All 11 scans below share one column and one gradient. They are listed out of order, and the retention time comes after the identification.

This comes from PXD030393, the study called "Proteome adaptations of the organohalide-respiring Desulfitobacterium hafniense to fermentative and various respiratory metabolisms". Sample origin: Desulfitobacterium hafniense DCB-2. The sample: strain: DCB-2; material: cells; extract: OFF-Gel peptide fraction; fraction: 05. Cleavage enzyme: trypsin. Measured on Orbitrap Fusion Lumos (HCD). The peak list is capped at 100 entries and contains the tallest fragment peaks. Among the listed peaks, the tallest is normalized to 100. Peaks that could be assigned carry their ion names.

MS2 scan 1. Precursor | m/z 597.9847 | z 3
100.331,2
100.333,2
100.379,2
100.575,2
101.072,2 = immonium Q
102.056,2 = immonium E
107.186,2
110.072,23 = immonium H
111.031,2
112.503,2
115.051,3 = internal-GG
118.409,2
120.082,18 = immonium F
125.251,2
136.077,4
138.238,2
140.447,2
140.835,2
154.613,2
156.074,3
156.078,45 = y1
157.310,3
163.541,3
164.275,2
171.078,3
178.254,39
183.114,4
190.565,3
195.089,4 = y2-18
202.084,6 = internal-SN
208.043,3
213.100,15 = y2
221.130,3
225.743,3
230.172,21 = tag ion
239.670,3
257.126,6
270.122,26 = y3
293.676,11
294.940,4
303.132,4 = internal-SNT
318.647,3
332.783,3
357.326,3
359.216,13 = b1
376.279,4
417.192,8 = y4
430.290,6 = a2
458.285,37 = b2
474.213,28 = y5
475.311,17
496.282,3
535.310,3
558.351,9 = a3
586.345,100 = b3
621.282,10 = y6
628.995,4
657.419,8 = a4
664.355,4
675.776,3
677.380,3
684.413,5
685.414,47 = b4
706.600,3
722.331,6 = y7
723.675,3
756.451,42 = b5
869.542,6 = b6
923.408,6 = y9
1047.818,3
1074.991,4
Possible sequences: {"(tmt)-EVQVALSNTFGFGGH": "99%"}
Eluted at 103.3 min

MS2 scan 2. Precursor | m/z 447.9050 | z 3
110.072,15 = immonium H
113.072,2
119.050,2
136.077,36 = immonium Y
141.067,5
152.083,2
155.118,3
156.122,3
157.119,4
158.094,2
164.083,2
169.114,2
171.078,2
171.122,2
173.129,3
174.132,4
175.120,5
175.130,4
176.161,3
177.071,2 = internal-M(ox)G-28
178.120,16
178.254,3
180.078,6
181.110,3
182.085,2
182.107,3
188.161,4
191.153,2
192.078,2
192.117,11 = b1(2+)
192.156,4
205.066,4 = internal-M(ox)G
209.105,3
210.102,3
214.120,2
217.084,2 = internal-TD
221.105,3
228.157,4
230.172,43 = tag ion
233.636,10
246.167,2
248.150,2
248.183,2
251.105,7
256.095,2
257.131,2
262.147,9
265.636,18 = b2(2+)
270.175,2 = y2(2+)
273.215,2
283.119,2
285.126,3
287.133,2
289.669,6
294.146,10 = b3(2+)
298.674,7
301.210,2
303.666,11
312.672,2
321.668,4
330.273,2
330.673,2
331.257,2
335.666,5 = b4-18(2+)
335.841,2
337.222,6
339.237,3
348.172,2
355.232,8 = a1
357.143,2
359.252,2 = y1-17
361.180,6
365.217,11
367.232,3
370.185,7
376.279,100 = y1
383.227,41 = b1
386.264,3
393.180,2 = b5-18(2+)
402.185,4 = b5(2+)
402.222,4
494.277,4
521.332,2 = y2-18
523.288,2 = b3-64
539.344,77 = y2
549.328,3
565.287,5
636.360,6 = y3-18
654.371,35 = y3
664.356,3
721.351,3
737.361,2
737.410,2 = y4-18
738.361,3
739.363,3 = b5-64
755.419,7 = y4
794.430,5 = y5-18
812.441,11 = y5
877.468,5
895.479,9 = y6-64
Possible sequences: {"(tmt)-H(ox)M(ox)GTDYK(tmt)": "90%"}
Eluted at 48.5 min

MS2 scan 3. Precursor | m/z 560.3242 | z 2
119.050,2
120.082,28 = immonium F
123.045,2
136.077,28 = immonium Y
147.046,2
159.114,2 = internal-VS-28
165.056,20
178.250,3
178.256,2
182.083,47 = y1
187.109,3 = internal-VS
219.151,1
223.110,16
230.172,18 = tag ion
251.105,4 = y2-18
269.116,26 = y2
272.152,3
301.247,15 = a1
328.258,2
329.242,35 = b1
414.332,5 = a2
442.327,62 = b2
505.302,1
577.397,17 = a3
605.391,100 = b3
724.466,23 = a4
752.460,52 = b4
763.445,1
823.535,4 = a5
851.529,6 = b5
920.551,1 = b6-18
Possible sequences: {"(tmt)-VLYFVSY": "99%"}
Eluted at 120.2 min

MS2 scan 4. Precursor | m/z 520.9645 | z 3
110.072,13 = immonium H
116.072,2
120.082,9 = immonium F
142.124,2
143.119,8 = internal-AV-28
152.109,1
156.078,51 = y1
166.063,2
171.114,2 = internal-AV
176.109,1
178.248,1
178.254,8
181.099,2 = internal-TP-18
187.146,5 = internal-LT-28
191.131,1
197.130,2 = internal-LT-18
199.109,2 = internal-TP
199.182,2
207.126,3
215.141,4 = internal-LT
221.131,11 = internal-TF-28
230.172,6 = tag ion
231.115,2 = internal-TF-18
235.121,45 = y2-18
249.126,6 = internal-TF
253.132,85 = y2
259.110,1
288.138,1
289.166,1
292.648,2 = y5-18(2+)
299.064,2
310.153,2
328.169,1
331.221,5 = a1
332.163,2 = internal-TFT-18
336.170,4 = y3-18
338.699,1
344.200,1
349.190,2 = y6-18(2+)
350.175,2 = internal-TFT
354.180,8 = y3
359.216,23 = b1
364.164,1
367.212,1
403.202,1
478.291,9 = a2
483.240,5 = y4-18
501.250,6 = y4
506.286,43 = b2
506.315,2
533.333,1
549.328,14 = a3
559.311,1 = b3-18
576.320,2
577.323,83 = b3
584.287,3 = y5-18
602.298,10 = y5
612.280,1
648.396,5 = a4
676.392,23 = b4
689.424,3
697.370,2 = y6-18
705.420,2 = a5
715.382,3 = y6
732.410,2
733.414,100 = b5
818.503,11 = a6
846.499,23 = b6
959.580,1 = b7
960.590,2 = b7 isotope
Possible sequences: {"(tmt)-EFAVGLLTFTPH": "99%"}
Eluted at 118.6 min

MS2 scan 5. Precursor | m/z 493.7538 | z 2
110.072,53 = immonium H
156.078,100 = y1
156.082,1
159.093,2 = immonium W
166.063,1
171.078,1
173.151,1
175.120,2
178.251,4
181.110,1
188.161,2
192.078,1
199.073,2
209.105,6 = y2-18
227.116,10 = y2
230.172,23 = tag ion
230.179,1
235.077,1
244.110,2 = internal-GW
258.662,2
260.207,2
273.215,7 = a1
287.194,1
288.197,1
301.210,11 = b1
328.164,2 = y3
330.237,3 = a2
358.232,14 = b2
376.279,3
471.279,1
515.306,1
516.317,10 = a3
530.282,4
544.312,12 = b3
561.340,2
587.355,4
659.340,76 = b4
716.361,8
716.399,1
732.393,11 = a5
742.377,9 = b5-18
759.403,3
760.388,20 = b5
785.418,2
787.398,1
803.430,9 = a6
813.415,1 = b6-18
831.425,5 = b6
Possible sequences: {"(tmt)-AGWDTAH": "99%"}
Eluted at 58.3 min

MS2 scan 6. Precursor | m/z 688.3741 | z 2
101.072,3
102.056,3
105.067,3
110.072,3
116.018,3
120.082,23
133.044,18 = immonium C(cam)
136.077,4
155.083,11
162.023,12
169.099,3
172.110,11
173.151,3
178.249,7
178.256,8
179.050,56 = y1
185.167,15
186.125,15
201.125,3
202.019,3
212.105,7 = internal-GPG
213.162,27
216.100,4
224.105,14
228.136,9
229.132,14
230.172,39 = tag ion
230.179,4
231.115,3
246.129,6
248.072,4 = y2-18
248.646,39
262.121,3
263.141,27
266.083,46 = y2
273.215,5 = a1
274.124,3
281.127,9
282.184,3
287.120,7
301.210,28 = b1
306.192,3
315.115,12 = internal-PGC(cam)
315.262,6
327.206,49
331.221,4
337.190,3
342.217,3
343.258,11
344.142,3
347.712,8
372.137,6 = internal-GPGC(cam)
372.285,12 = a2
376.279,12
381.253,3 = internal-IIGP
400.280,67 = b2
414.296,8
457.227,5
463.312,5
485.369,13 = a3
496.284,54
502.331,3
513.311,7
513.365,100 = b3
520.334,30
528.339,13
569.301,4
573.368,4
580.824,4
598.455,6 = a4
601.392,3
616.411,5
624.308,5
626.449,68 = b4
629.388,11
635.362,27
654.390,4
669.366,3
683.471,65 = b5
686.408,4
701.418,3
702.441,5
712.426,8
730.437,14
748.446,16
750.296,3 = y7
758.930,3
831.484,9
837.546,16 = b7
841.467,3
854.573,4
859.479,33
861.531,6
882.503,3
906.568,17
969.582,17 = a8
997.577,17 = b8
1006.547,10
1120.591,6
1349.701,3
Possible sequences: {"(tmt)-AVIIGPGC(cam)ISC(cam)": "99%"}
Eluted at 97.7 min

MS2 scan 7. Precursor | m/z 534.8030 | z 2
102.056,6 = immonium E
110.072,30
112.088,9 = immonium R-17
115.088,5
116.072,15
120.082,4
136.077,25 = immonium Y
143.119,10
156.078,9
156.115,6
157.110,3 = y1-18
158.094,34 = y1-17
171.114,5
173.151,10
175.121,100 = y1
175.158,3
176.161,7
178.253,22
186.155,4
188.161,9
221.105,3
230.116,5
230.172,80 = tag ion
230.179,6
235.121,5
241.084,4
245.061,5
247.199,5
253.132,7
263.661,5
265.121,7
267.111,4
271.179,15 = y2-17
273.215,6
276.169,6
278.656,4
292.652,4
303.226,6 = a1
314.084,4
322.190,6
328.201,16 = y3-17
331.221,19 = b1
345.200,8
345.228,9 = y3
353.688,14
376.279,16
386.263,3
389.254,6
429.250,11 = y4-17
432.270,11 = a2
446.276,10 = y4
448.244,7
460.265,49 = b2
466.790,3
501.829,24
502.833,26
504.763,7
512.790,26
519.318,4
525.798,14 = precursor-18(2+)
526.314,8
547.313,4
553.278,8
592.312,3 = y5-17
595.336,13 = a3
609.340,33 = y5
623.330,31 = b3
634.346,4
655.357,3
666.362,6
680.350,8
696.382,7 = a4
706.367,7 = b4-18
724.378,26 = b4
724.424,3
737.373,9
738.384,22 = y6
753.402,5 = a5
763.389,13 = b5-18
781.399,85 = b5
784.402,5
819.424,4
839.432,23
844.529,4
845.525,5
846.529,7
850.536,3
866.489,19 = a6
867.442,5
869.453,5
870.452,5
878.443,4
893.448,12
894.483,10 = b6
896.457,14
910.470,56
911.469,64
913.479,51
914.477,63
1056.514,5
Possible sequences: {"(tmt)-TEYTGLR": "99%"}
Eluted at 60.0 min

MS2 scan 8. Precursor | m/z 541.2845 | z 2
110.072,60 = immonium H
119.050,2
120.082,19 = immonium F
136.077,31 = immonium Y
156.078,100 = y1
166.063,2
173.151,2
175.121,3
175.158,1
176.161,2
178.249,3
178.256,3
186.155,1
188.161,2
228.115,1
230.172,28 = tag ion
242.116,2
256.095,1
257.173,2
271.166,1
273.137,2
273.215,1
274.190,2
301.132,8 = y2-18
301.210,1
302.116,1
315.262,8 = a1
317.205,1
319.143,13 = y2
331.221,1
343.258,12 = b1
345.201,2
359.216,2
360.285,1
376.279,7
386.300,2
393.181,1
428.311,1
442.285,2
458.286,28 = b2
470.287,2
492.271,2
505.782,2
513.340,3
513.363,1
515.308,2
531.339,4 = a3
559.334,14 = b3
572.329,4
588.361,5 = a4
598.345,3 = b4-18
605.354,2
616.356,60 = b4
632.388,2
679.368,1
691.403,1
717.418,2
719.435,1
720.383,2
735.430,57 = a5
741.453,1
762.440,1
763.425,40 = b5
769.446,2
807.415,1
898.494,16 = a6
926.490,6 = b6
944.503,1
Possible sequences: {"(tmt)-LDTGFYH": "98%"}
Eluted at 79.2 min

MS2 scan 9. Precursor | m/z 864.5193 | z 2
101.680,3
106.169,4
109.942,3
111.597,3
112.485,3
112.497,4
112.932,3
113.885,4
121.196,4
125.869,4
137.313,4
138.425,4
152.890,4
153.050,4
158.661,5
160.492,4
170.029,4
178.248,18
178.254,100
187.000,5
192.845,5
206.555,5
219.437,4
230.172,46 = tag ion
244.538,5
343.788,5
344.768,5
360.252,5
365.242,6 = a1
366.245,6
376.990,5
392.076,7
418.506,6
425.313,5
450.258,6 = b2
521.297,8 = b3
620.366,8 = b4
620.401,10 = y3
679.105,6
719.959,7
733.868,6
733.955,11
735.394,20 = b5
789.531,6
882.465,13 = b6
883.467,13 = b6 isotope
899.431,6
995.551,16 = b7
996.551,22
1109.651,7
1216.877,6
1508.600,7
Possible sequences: {"(tmt)-YGAVDFLIK(tmt)PF": "99%"}
Eluted at 122.1 min

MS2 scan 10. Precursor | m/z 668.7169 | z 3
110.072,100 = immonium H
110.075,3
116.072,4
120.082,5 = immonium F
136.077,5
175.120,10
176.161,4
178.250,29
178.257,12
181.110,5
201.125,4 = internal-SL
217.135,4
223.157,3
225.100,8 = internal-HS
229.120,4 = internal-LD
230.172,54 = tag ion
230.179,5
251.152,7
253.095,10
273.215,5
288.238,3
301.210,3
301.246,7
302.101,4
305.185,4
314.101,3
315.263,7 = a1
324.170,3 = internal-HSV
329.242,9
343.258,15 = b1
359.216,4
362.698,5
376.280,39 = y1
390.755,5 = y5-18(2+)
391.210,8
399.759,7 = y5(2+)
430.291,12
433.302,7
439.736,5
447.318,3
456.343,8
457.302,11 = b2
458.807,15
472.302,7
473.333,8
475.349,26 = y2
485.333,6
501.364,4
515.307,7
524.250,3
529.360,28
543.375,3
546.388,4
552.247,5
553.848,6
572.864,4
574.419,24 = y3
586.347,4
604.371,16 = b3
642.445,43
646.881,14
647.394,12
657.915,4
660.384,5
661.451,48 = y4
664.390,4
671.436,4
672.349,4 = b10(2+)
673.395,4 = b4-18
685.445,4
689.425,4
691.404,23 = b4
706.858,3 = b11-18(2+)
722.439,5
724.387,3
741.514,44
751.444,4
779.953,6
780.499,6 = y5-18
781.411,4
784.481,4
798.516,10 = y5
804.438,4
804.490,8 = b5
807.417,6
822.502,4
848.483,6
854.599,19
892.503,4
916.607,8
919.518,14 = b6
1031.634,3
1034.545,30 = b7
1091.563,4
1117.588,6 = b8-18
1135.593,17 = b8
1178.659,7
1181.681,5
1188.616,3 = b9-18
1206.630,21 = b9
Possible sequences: {"(tmt)-LNFSLDDTAHSVVK(tmt)": "99%"}
Eluted at 92.8 min

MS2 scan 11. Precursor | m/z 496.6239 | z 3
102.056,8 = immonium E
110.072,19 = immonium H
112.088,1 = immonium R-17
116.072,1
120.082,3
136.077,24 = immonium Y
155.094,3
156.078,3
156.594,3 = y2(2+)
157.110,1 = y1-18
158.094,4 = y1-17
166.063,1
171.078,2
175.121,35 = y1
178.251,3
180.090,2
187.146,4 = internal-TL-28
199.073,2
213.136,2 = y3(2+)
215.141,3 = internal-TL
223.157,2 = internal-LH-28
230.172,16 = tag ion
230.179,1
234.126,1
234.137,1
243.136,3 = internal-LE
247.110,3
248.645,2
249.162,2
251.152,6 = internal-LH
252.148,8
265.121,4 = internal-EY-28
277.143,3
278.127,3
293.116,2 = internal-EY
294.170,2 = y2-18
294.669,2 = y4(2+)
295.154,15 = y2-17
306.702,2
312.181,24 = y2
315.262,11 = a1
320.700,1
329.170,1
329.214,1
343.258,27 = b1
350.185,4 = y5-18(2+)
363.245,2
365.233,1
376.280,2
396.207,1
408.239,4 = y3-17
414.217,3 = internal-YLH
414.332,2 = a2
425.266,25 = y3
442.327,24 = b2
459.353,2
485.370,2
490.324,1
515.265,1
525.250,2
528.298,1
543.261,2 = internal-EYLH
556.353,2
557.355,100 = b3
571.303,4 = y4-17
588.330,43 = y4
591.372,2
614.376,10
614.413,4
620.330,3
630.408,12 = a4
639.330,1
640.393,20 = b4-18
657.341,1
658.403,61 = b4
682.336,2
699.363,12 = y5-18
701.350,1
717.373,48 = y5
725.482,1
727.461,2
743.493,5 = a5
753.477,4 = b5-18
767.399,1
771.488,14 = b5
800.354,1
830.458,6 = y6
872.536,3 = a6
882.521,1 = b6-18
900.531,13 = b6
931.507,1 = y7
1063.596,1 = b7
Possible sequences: {"(tmt)-IVDTLEYLHR": "99%"}
Eluted at 92.4 min